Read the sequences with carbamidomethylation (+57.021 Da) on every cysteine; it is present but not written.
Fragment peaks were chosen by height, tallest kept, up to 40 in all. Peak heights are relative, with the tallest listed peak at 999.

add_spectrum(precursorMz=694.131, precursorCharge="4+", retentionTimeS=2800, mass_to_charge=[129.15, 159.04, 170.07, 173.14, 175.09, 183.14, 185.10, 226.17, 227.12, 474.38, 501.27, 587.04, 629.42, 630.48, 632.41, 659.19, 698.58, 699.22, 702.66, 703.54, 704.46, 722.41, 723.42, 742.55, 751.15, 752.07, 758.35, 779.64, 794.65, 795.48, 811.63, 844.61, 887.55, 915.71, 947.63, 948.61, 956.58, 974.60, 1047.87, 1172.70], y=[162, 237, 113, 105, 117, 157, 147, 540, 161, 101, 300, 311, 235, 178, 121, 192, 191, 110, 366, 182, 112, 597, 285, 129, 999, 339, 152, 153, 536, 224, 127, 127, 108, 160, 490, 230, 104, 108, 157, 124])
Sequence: EASPAPKPPVLVSPSGSPQPKPGPPQAR
Est. probability: 0.90
Competing matches: none in contention
Modifications: none; Monoisotopic mass: 2772.4923 Da; Share of listed intensity explained: 59%; Protein match: Junctional sarcoplasmic reticulum protein 1 (Jsrp1, Q3MI48); Species: Mus musculus; Observed mass: 2772.495 Da
Matched peaks: 175.09 y1, 722.41 y7, 947.63 y9, 474.38 y9^2, 1172.70 y11, 587.04 y11^2, 659.19 y13^2, 702.66 y14^2, 751.15 y15^2, 501.27 y15^3, 794.65 y16^2, 698.58 y21^3, 974.60 b10, 758.35 b16^2, 183.14 b2-H2O, 956.58 b10-H2O, 173.14 a2, 723.42 y7 isotope, 948.61 y9 isotope

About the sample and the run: The origin of the sample is Mus musculus. The study asks how the C-terminal domain of the transcriptional coactivator PGC-1α binds RNA and assembles protein complexes in muscle cells. Recombinant His-tagged PGC-1α CTD was used to pull down interacting proteins from C2C12 myotube nuclear extracts, with or without RNase treatment, against no-bait controls; TMT proteomics was also performed. Digestion: trypsin. Fragment masses are of low resolution, good to about 0.5 m/z.